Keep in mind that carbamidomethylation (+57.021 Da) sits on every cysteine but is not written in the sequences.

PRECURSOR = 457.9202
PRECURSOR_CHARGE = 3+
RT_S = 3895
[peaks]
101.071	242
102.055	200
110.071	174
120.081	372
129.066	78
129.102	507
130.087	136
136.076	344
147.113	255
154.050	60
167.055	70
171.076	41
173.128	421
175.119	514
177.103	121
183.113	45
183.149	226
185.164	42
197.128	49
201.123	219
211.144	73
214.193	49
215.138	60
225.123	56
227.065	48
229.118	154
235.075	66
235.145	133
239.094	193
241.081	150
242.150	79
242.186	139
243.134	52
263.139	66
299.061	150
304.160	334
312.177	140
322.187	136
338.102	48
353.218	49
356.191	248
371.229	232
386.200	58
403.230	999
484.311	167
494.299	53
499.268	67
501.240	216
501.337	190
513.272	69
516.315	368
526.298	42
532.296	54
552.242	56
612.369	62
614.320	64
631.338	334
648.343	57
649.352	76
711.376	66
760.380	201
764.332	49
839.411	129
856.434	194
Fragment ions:
175.119: y1+ +R
304.160: y2+ +E
403.230: y3+ +V
516.315: y4+ +I
631.338: y5+ +D
760.380: y6+ +E
242.186: b2+ +KL
371.229: b3+ +E
484.311: b4+ +L
612.369: b5+ +Q
856.434: b7+ +ED
386.200: y3-NH3+
614.320: y5-NH3+
353.218: b3-H2O+
839.411: b7-NH3+
214.193: a2+
101.071: imm. Q
102.055: imm. E
Plausible peptides:
1. KLELQEDIVER, confident, 99%
PTMs: none | Formula: C59H102N16O21 | Mass error: -1.3 ppm | Matched intensity: 42% | Bonds covered: 9 of 10 | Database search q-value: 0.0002 | Neutral mass: 1370.739 Da | Residues whose order the peaks leave open: K1-L2

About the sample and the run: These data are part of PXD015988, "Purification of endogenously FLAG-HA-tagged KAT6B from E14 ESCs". The sample analysed here came from Mus musculus. The protein sample was treated with trypsin for digestion. The spectra come from Orbitrap Fusion Lumos, and fragmentation was by HCD.